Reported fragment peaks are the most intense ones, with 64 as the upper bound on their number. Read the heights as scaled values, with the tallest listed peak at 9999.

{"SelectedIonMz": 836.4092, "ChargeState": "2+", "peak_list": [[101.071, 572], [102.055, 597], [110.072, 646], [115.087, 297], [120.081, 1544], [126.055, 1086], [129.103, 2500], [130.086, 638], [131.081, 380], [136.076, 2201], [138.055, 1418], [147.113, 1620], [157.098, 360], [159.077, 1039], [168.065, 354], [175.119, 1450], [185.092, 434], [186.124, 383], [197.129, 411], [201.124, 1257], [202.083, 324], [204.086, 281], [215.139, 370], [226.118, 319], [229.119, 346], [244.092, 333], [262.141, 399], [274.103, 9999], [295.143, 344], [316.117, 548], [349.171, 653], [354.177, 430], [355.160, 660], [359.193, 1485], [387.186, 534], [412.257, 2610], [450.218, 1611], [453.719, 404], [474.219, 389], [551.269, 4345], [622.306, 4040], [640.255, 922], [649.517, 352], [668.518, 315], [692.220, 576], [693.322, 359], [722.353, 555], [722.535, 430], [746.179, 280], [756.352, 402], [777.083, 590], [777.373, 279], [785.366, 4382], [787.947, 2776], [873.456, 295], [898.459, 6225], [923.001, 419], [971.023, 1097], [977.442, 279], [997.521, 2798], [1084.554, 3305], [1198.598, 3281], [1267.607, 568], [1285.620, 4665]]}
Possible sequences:
1. TGDLSNSVLYATTSDK [99%]
Mods: none | Formula: C70H114N18O29 | Theoretical neutral mass: 1670.7999 Da | Precursor mass error: +2.4 ppm | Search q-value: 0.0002 | Protein match: Uncharacterized protein (Tb06.26G9.1080, Q586Z2) | Position in protein: 107-122 | Protein's organism: Trypanosoma brucei
Peak identities: 274.103 b3, 898.459 y8, 1285.620 y12, 785.366 y7, 551.269 y5, 622.306 y6, 1084.554 y10, 1198.598 y11, 997.521 y9, 129.103 y1-H2O, 136.076 Imm-Y, 147.113 y1, 450.218 y4, 359.193 a4, 201.124 int LS, 159.077 b2, 349.171 y3, 130.086 y1-NH3, 1267.607 y12-H2O, 387.186 b4, 756.352 b8-H2O, 262.141 y2, 474.219 b5, 131.081 a2, 229.119 int DL, 202.083 int SN, 777.373 y15-NH3^2

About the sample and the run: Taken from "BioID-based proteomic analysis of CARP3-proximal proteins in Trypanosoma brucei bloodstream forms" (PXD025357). Sample: Trypanosoma brucei. The sample: material: cells; time: bloodstream form. Protein cleavage by trypsin. The data come from Q Exactive. The software merged each recognised isotope cluster into one peak at charge 1.